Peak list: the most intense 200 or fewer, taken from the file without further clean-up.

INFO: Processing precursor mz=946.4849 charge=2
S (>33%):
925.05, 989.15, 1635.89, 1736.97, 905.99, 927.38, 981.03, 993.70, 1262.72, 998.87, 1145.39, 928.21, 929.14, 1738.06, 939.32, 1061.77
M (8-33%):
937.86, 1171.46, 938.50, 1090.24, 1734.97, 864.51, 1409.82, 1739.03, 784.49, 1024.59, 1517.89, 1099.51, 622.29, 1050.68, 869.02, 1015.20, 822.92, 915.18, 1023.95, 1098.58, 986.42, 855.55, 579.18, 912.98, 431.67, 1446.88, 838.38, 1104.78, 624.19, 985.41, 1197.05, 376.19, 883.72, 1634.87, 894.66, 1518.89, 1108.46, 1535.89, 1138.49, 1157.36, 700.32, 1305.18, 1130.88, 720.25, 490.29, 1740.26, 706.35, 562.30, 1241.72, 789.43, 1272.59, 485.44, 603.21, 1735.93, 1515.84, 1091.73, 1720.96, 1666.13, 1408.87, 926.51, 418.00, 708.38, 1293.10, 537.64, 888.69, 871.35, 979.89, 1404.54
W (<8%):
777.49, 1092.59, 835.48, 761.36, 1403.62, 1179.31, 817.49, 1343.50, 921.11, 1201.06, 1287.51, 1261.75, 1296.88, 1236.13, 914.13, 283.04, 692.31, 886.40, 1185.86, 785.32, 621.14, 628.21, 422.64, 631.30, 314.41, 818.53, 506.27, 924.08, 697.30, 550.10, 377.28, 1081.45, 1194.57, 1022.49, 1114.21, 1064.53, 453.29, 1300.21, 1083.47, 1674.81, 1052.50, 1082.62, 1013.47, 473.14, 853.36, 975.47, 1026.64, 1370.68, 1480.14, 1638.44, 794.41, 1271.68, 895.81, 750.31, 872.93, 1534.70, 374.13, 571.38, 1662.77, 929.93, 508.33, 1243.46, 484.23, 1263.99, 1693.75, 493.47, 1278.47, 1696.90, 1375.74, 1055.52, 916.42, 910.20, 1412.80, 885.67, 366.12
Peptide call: TRPEFYLNSYMNK[TMT6plex]
ID confidence: 0.90
Modified residues: a TMT 6/10/11-plex tag on K13 | Chemical formula: C83[13C]4H131N20[15N]O24S | Share of listed intensity explained: 9% | Bond coverage: 10 of 12 | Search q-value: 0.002 | Protein match: Collagen alpha-3(VI) chain (COL6A3, P12111) | Position in protein: 1076-1088 | Precursor neutral mass: 1890.955 Da
Matched peaks:
ion	m/z
precursor-H2O 2+	937.86
y4	784.49
y7	1098.58
y6	985.41
y1	376.19
y11	1634.87
b9	1108.46
y2	490.29
a5 or y3-H2O	603.21
y9	1408.87
y5	871.35
b6-NH3	777.49
y8	1261.75
y4 isotope	785.32
b5	631.30
y5-H2O	853.36
b6	794.41
b10	1271.68
b4	484.23

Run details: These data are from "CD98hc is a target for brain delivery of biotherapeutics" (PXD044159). The specimen is from Homo sapiens. Proteins were subjected to digestion with trypsin. MS2 spectra: CID, acquired on Orbitrap Fusion. Fragments were measured at unit resolution, so match them within 0.5 m/z.